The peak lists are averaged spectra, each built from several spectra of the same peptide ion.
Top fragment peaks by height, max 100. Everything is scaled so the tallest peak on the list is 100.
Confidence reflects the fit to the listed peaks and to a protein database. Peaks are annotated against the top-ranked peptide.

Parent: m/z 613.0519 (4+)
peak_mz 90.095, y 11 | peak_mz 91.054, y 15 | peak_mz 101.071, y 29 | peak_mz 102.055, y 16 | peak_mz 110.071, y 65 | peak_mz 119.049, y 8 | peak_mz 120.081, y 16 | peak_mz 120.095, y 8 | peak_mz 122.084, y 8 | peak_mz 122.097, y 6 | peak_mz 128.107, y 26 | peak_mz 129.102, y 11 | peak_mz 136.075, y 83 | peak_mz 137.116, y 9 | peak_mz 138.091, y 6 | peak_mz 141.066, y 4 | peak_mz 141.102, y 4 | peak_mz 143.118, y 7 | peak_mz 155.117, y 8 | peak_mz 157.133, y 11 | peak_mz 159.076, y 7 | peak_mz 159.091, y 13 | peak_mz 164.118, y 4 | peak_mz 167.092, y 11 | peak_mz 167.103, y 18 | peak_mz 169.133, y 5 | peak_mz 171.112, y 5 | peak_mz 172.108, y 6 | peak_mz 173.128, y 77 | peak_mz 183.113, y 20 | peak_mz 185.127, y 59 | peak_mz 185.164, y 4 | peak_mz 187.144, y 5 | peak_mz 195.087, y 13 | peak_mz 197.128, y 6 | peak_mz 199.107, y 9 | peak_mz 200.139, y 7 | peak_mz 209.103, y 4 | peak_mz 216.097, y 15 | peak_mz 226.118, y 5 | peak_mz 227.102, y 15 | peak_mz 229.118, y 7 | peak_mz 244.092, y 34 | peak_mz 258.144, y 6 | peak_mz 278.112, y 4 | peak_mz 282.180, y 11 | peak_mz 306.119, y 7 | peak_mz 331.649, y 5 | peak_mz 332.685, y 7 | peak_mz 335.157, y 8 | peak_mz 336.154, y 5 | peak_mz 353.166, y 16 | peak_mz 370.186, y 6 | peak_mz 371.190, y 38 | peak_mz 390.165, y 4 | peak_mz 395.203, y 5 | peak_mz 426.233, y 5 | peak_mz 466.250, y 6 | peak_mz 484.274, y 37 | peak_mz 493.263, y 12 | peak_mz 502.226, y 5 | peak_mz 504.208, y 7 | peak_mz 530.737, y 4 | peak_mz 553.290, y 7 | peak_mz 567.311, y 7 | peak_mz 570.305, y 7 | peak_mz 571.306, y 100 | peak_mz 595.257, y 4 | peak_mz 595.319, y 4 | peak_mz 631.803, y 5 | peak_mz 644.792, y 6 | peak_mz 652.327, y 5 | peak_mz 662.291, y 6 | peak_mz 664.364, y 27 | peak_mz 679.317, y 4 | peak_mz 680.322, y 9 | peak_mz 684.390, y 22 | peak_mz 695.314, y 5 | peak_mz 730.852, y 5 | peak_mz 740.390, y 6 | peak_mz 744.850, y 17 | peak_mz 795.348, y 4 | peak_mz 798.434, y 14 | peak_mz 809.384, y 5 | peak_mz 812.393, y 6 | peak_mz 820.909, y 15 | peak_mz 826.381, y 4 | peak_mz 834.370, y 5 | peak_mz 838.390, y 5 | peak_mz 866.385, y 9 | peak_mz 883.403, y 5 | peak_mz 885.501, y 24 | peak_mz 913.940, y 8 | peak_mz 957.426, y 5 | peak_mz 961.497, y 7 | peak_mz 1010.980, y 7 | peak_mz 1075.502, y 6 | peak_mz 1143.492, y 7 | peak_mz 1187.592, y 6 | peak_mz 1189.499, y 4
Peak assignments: 185.127: y1 +R(+10); 371.190: y3 +GE; 484.274: y4 +L; 571.306: y5 +S; 684.390: y6 +I; 798.434: y7 +N; 961.497: y8 +Y; 1187.592: y10 +PE; 820.909: y14++; 913.940: y16++ +AD; 1010.980: y18++ +GH; 1075.502: y19++ +E; 809.384: b8; 631.803: b12++; 680.322: b13++ +P; 744.850: b14++ +E; 826.381: b15++ +Y; 883.403: b16++ +N; 812.393: y14-NH3++; 183.113: b2-H2O; 282.180: b3-H2O; 173.128: a2; 141.066: int. GT-H2O; 143.118: int. LG-CO; 159.076: int. GT; 167.092: int. GH-CO; 171.112: int. LG; 195.087: int. GH; 199.107: int. TP; 209.103: int. HA; 227.102: int. PE; 229.118: int. VE; 258.144: int. SLG; 278.112: int. YN; 390.165: int. PEY; 504.208: int. PEYN; 102.055: immonium E; 110.071: immonium H; 136.075: immonium Y
Proposed peptide: VTVEGHADER(+10)GTPEYNISLGER(+10) 99%
Molecular formula: C90[13C]12H161N23[15N]8O38; Cleavages seen: 13 of 21; From protein: Peptidoglycan-associated lipoprotein (pal, P0A912); Protein positions: 103-124; Organism: Escherichia coli

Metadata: The analysed material came from Escherichia coli. Dissociation method: HCD.